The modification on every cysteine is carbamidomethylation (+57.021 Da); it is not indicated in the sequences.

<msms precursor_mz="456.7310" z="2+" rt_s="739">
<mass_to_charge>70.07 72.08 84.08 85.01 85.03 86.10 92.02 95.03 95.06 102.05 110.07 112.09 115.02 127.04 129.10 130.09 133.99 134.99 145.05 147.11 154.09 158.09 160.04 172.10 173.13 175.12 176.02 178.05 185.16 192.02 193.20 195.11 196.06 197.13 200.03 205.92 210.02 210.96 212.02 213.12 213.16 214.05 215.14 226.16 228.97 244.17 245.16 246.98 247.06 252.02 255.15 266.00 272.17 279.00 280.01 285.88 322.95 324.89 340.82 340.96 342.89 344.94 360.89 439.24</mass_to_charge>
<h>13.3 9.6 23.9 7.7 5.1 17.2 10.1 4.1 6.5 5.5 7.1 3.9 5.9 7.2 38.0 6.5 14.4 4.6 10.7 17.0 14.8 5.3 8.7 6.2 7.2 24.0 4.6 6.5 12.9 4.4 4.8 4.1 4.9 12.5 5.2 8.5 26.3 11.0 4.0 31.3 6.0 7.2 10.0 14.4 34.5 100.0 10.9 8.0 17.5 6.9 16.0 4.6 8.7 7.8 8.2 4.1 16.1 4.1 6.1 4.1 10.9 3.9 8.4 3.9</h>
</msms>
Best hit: ELEAASHR (possible)
Fragment matches: 175.12 [y1 +R] | 158.09 [y1-NH3] | 102.05 [a1] | 215.14 [a2] | 86.10 [L/I immonium] | 110.07 [H immonium] | 112.09 [R-NH3 immonium]

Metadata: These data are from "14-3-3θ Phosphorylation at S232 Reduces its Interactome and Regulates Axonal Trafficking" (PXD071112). The origin of the sample is Mus musculus. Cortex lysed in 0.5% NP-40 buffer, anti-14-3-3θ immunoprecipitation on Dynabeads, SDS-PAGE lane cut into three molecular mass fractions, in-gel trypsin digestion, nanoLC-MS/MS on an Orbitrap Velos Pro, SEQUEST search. Sample details: material: cerebral cortex; genotype: Cre control; sex: male; time: 3 months of age; extract: anti-14-3-3θ immunoprecipitation. The protein sample was treated with trypsin for digestion. Fragmentation was carried out by HCD, with LTQ Orbitrap Velos as the instrument.